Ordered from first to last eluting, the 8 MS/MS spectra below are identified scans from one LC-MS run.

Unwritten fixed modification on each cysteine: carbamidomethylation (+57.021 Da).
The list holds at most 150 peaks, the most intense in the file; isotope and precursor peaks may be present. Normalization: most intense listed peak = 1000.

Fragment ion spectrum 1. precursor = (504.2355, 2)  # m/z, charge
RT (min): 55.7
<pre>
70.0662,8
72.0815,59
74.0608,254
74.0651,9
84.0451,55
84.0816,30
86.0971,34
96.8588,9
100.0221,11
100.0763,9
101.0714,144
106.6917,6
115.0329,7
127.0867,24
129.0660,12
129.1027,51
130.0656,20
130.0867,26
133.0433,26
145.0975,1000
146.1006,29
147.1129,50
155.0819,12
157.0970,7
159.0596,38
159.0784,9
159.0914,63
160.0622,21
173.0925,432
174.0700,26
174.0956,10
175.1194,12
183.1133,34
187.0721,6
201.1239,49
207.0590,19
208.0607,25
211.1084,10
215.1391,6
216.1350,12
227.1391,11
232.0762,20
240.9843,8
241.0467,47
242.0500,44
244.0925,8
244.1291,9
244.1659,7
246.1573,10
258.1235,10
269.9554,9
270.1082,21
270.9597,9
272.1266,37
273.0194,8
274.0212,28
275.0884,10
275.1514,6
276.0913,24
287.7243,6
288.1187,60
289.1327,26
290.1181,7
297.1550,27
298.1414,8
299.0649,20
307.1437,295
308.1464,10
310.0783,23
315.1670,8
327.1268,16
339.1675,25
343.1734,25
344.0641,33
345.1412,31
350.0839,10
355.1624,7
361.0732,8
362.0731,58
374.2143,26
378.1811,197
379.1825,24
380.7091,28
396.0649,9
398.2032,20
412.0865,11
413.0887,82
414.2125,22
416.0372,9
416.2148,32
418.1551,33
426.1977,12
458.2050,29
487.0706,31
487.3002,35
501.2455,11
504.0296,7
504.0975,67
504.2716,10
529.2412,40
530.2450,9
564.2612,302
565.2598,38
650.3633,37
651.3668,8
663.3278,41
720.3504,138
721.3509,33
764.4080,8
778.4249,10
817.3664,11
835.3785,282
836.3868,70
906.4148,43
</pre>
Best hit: TADGVWACK (confidence 99%)
Mass error: +2.2 ppm; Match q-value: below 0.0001; Protein: Type IV major pilin protein PilA (pilA, P04739); Protein positions: 127-135; Stretches of unproven order: none
Peaks accounted for: 147.1129 -> y1 | 307.1437 -> y2 | 378.1811 -> y3 | 564.2612 -> y4 | 663.3278 -> y5 | 720.3504 -> y6 | 835.3785 -> y7 | 906.4148 -> y8 | 173.0925 -> b2 | 288.1187 -> b3 | 345.1412 -> b4 | 129.1027 -> y1-18 | 130.0867 -> y1-17 | 289.1327 -> y2-18 | 290.1181 -> y2-17 | 817.3664 -> y7-18 | 155.0819 -> b2-18 | 270.1082 -> b3-18 | 327.1268 -> b4-18 | 426.1977 -> b5-18 | 74.0608 -> a1 | 145.0975 -> a2 | 157.0970 -> GV internal | 159.0784 -> AD-28 internal | 187.0721 -> AD internal | 232.0762 -> AC internal | 244.0925 -> ADG internal | 258.1235 -> WA internal | 272.1266 -> DGV internal | 414.2125 -> GVWA internal | 418.1551 -> WAC internal | 458.2050 -> DGVW internal | 72.0815 -> V immonium | 84.0816 -> K-17 immonium | 133.0433 -> C(cam) immonium | 159.0914 -> W immonium | 146.1006 -> a2 isotope | 174.0956 -> b2 isotope | 308.1464 -> y2 isotope | 379.1825 -> y3 isotope | 565.2598 -> y4 isotope | 721.3509 -> y6 isotope | 836.3868 -> y7 isotope

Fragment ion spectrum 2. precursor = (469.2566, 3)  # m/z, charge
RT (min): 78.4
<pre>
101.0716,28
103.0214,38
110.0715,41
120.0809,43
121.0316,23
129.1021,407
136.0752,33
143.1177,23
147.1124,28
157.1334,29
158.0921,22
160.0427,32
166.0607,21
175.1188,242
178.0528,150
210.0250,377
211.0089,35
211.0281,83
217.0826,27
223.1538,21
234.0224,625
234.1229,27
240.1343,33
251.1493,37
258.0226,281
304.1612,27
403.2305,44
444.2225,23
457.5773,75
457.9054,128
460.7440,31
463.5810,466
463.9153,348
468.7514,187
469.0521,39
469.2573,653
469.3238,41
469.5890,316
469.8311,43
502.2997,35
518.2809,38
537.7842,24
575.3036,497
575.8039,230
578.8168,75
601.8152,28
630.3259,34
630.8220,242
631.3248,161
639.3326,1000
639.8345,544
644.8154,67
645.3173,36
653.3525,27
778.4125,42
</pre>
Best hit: KQNTRFEVVER (confidence 99%)
Mass error: +0.4 ppm; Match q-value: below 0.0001; Protein: Trigger factor (tig, Q9I2U2); Protein positions: 146-156; Stretches of unproven order: T4-R5, F6-E7
Peaks accounted for: 175.1188 -> y1 | 304.1612 -> y2 | 403.2305 -> y3 | 502.2997 -> y4 | 778.4125 -> y6 | 518.2809 -> y8^2 | 575.3036 -> y9^2 | 639.3326 -> y10^2 | 158.0921 -> y1-17 | 630.3259 -> y10-18^2 | 630.8220 -> y10-17^2 | 240.1343 -> b2-17 | 120.0809 -> b2-18^2 | 444.2225 -> b7-17^2 | 463.5810 -> prec-17^3 | 469.2573 -> prec^3 | 101.0716 -> Q immonium | 463.9153 -> prec-17^3 isotope | 469.5890 -> prec^3 isotope | 575.8039 -> y9^2 isotope | 631.3248 -> y10-17^2 isotope | 639.8345 -> y10^2 isotope

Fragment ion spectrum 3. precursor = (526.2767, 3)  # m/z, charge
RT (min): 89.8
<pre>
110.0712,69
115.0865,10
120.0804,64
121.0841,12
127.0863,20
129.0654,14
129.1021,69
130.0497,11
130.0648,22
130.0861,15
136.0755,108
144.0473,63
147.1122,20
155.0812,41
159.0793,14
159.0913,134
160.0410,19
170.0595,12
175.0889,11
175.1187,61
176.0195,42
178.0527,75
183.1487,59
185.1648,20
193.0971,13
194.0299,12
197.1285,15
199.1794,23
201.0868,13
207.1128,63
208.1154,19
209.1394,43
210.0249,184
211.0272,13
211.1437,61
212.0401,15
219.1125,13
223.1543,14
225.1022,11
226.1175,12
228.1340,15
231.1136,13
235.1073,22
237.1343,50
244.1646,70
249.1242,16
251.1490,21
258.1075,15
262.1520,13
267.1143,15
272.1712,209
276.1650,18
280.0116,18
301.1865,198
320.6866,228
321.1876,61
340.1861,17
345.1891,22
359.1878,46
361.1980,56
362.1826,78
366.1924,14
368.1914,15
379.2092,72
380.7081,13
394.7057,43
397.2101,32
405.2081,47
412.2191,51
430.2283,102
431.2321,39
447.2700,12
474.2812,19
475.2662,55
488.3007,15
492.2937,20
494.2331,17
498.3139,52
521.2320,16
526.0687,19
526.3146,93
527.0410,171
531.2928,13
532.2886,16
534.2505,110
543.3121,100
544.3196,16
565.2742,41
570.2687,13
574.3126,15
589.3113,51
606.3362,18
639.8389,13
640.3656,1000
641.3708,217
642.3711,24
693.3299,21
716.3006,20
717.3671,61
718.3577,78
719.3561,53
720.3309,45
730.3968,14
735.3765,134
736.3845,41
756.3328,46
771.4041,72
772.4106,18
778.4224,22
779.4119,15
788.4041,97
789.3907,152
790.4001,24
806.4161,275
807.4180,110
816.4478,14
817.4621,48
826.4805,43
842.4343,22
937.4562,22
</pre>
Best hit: QIHIGGEAMPLEGPK (confidence 99%)
Mass error: +0.2 ppm; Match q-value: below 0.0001; Protein: PvdJ (pvdJ, Q9I181); Protein positions: 739-753; Stretches of unproven order: Q1-H3
Peaks accounted for: 147.1122 -> y1 | 244.1646 -> y2 | 301.1865 -> y3 | 430.2283 -> y4 | 543.3121 -> y5 | 640.3656 -> y6 | 320.6866 -> y6^2 | 771.4041 -> y7 | 842.4343 -> y8 | 379.2092 -> b3 | 492.2937 -> b4 | 606.3362 -> b6 | 735.3765 -> b7 | 368.1914 -> b7^2 | 806.4161 -> b8 | 937.4562 -> b9 | 129.1021 -> y1-18 | 130.0861 -> y1-17 | 412.2191 -> y4-18 | 361.1980 -> b3-18 | 362.1826 -> b3-17 | 474.2812 -> b4-18 | 475.2662 -> b4-17 | 532.2886 -> b5-17 | 589.3113 -> b6-17 | 717.3671 -> b7-18 | 718.3577 -> b7-17 | 359.1878 -> b7-18^2 | 788.4041 -> b8-18 | 789.3907 -> b8-17 | 394.7057 -> b8-18^2 | 778.4224 -> a8 | 127.0863 -> GP-28 internal | 155.0812 -> GP internal | 183.1487 -> PL-28 internal | 201.0868 -> EA internal | 211.1437 -> PL internal | 223.1543 -> IH-28 internal | 228.1340 -> IGG internal | 251.1490 -> IH internal | 258.1075 -> GEA internal | 340.1861 -> PLE internal | 397.2101 -> PLEG internal | 110.0712 -> H immonium | 321.1876 -> y6^2 isotope | 431.2321 -> y4 isotope | 544.3196 -> y5 isotope | 641.3708 -> y6 isotope | 642.3711 -> y6 2nd isotope | 719.3561 -> b7-17 isotope | 736.3845 -> b7 isotope | 772.4106 -> y7 isotope | 790.4001 -> b8-17 isotope | 807.4180 -> b8 isotope

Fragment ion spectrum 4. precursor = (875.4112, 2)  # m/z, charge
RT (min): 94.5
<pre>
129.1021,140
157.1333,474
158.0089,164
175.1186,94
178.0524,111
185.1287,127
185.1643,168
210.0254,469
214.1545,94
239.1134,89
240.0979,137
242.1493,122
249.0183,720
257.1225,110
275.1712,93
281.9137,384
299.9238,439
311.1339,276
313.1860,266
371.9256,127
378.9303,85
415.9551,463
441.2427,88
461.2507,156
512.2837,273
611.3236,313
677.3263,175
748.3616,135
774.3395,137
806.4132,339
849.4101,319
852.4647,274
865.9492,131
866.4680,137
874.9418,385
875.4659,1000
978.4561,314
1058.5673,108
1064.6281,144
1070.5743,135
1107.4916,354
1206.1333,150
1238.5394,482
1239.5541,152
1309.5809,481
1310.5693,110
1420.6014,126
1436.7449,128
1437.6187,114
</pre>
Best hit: AIQQAMEETATDWQK (confidence 99%)
Mass error: +2.2 ppm; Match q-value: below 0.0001; Protein: Putrescine transport system permease protein PotI (spuH, Q9I6I7); Protein positions: 269-283; Stretches of unproven order: A1-I2, T11-D12, Q14-K15
Peaks accounted for: 275.1712 -> y2 | 461.2507 -> y3 | 677.3263 -> y5 | 748.3616 -> y6 | 849.4101 -> y7 | 978.4561 -> y8 | 1107.4916 -> y9 | 1238.5394 -> y10 | 1309.5809 -> y11 | 1437.6187 -> y12 | 185.1287 -> b2 | 313.1860 -> b3 | 441.2427 -> b4 | 512.2837 -> b5 | 129.1021 -> y1-18 | 1420.6014 -> y12-17 | 774.3395 -> y13-18^2 | 157.1333 -> a2 | 214.1545 -> IQ-28 internal | 242.1493 -> IQ internal | 257.1225 -> QQ internal

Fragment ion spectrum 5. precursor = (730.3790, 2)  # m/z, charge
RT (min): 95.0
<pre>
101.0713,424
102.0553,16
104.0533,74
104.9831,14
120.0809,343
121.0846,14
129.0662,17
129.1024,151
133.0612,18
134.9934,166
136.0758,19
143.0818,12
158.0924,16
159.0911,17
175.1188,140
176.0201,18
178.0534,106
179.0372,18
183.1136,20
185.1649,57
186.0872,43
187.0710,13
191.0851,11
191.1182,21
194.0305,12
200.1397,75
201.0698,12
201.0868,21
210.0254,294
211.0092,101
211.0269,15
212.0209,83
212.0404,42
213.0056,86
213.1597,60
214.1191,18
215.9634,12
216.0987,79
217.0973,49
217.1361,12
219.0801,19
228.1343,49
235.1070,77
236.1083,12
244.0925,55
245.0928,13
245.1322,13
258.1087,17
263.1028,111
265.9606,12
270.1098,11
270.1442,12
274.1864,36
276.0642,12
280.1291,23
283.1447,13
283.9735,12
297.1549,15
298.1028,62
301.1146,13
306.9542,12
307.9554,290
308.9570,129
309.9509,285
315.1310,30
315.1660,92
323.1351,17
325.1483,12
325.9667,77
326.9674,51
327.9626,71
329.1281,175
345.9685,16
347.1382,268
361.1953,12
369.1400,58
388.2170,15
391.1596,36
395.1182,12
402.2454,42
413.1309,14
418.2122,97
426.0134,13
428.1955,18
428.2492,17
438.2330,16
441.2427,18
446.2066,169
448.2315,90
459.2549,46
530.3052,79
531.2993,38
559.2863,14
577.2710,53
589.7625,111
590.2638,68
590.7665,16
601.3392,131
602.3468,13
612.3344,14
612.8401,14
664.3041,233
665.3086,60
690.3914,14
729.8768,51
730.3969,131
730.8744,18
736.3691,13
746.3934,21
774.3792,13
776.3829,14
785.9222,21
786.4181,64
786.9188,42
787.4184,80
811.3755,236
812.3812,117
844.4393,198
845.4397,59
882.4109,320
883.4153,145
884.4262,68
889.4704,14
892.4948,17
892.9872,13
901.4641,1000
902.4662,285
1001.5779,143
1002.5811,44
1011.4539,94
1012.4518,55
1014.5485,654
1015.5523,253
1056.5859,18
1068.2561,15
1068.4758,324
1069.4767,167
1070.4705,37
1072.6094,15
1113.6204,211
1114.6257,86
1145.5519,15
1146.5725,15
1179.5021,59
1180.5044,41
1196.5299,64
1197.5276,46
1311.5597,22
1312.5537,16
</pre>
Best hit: MSQVLGGWAQQVR (confidence 99%)
Mass error: +2.2 ppm; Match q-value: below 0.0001; Protein: Fumarate hydratase class II 2 (fumC2, Q51404); Protein positions: 191-203; Stretches of unproven order: M1-S2
Peaks accounted for: 175.1188 -> y1 | 274.1864 -> y2 | 402.2454 -> y3 | 530.3052 -> y4 | 601.3392 -> y5 | 787.4184 -> y6 | 844.4393 -> y7 | 901.4641 -> y8 | 1014.5485 -> y9 | 1113.6204 -> y10 | 219.0801 -> b2 | 347.1382 -> b3 | 446.2066 -> b4 | 559.2863 -> b5 | 158.0924 -> y1-17 | 201.0698 -> b2-18 | 329.1281 -> b3-18 | 428.1955 -> b4-18 | 191.0851 -> a2 | 418.2122 -> a4 | 531.2993 -> a5 | 228.1343 -> LGG internal | 297.1549 -> SQV-18 internal | 315.1660 -> SQV internal | 428.2492 -> SQVL internal | 101.0713 -> Q immonium | 104.0533 -> M immonium | 159.0911 -> W immonium | 602.3468 -> y5 isotope | 845.4397 -> y7 isotope | 902.4662 -> y8 isotope | 1015.5523 -> y9 isotope | 1114.6257 -> y10 isotope
Likely also present: FDQGEAFSESWR/2 at m/z 729.82, with 263.1028 -> b2 | 361.1953 -> y2 | 391.1596 -> b3 | 448.2315 -> y3 | 577.2710 -> y4 | 664.3041 -> y5 | 811.3755 -> y6 | 882.4109 -> y7 | 1011.4539 -> y8 | 1068.4758 -> y9 | 1196.5299 -> y10 | 1311.5597 -> y11

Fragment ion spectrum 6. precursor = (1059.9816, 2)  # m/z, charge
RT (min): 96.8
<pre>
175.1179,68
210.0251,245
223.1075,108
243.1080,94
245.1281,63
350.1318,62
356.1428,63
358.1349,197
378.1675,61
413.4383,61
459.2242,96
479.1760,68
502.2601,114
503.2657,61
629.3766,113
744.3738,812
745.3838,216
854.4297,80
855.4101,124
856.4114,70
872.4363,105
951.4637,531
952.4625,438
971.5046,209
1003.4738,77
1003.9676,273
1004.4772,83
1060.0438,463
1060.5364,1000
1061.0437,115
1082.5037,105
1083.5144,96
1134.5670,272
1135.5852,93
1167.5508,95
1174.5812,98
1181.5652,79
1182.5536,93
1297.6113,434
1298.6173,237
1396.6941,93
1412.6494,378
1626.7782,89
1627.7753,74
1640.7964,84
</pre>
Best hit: SYNQDVDYYVQPEEIEK (confidence 90%)
Mass error: +2.7 ppm; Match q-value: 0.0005; Protein: Cytochrome bo(3) ubiquinol oxidase subunit 1 (cyoB, Q9I426); Protein positions: 629-645; Stretches of unproven order: S1-Q4, D5-V6, P12-K17
Peaks accounted for: 744.3738 -> y6 | 872.4363 -> y7 | 971.5046 -> y8 | 1134.5670 -> y9 | 1297.6113 -> y10 | 1412.6494 -> y11 | 1626.7782 -> y13 | 854.4297 -> y7-18 | 855.4101 -> y7-17 | 223.1075 -> a2 | 243.1080 -> NQ internal | 356.1428 -> PEE internal | 358.1349 -> NQD internal | 378.1675 -> VDY internal | 745.3838 -> y6 isotope | 856.4114 -> y7-17 isotope | 1298.6173 -> y10 isotope | 1627.7753 -> y13 isotope
Likely also present: YADEPFVDVMPAGSHPETR/2 at m/z 1059.49, with 175.1179 -> y1 | 350.1318 -> b3 | 479.1760 -> b4 | 502.2601 -> y4 | 951.4637 -> y9 | 1082.5037 -> y10 | 1181.5652 -> y11

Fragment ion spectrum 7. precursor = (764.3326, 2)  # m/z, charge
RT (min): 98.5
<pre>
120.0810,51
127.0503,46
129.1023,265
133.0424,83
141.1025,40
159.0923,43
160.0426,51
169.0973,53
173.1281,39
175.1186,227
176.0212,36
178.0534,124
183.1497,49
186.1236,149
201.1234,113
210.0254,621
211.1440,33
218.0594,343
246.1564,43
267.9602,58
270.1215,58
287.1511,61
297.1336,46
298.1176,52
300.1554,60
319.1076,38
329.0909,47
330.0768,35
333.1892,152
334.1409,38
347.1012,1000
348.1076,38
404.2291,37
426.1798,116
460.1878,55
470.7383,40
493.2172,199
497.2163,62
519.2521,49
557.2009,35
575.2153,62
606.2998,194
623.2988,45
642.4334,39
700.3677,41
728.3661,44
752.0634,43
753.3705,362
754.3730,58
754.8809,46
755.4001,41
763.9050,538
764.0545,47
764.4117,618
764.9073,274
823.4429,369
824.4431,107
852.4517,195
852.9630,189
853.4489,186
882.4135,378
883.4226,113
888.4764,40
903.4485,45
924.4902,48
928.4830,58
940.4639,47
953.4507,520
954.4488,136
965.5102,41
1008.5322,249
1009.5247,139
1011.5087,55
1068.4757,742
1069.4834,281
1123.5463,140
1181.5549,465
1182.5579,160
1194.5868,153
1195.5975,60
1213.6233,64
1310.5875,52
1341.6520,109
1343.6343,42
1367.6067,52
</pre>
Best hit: CGELDAEFLCSAR (confidence 99%)
Mass error: +0.8 ppm; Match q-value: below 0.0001; Protein: UDP-N-acetylmuramoylalanine--D-glutamate ligase (murD, Q9HVZ9); Protein positions: 59-71; Stretches of unproven order: none
Peaks accounted for: 175.1186 -> y1 | 246.1564 -> y2 | 333.1892 -> y3 | 493.2172 -> y4 | 606.2998 -> y5 | 753.3705 -> y6 | 882.4135 -> y7 | 953.4507 -> y8 | 1068.4757 -> y9 | 1181.5549 -> y10 | 1310.5875 -> y11 | 1367.6067 -> y12 | 218.0594 -> b2 | 347.1012 -> b3 | 460.1878 -> b4 | 575.2153 -> b5 | 329.0909 -> b3-18 | 557.2009 -> b5-18 | 133.0424 -> a1 | 319.1076 -> a3 | 300.1554 -> GEL internal | 120.0810 -> F immonium | 348.1076 -> b3 isotope | 754.3730 -> y6 isotope | 883.4226 -> y7 isotope | 954.4488 -> y8 isotope | 1069.4834 -> y9 isotope | 1182.5579 -> y10 isotope
Likely also present: GKFADGQPAYGIFR/2 at m/z 763.89, with 186.1236 -> b2 | 404.2291 -> b4 | 519.2521 -> b5 | 823.4429 -> y7 | 1123.5463 -> y10 | 1194.5868 -> y11 | 1341.6520 -> y12

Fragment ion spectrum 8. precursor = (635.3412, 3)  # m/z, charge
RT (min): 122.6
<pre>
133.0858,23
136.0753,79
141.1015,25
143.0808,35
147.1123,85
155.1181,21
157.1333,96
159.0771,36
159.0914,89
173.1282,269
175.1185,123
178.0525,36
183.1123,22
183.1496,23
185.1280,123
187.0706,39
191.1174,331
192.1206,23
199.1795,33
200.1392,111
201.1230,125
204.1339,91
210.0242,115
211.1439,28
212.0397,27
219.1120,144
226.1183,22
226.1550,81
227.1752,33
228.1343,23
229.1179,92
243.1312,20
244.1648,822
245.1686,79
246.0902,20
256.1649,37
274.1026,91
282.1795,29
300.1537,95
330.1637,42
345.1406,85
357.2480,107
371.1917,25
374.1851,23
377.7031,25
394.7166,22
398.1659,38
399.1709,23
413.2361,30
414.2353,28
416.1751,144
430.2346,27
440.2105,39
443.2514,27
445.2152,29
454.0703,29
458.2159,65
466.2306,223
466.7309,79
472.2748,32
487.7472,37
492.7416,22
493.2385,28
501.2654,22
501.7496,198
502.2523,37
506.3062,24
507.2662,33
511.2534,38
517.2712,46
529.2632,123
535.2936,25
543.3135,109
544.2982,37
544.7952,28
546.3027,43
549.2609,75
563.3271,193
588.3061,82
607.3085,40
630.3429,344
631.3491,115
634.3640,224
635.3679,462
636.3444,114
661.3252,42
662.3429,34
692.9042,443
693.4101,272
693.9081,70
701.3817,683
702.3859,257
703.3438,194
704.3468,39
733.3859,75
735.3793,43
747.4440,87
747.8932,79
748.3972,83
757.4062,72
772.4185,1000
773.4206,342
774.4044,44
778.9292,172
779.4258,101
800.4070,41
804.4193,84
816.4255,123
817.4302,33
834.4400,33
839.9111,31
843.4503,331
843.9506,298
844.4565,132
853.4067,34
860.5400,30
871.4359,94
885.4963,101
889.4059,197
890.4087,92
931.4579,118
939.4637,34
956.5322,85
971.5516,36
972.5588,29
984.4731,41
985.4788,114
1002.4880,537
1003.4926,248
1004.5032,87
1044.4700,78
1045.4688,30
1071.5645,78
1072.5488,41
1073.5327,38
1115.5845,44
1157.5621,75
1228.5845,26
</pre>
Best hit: AFEGDPERAALLAGAFIR (confidence 90%)
Mass error: +3.4 ppm; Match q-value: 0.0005; Protein: Beta-hexosaminidase (nagZ, Q9HZK0); Protein positions: 132-149; Stretches of unproven order: A1-F2, G4-D5, P6-A10, L12-A13, F16-I17
Peaks accounted for: 175.1185 -> y1 | 506.3062 -> y4 | 563.3271 -> y5 | 747.4440 -> y7 | 860.5400 -> y8 | 692.9042 -> y13^2 | 778.9292 -> y15^2 | 843.4503 -> y16^2 | 219.1120 -> b2 | 1044.4700 -> b10 | 1157.5621 -> b11 | 735.3793 -> b15^2 | 546.3027 -> y5-17 | 834.4400 -> y16-18^2 | 662.3429 -> b13-18^2 | 191.1174 -> a2 | 192.1206 -> a2 isotope | 693.4101 -> y13^2 isotope | 693.9081 -> y13^2 2nd isotope | 779.4258 -> y15^2 isotope | 843.9506 -> y16^2 isotope | 844.4565 -> y16^2 2nd isotope | 1045.4688 -> b10 isotope

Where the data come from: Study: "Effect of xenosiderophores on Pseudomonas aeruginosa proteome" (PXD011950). Species of origin: Pseudomonas aeruginosa PAO1. Sample details: strain: PAO1; material: cell lysate; medium: iron-starvation medium. Cleavage enzyme: trypsin. Mass spectrometer: Q Exactive.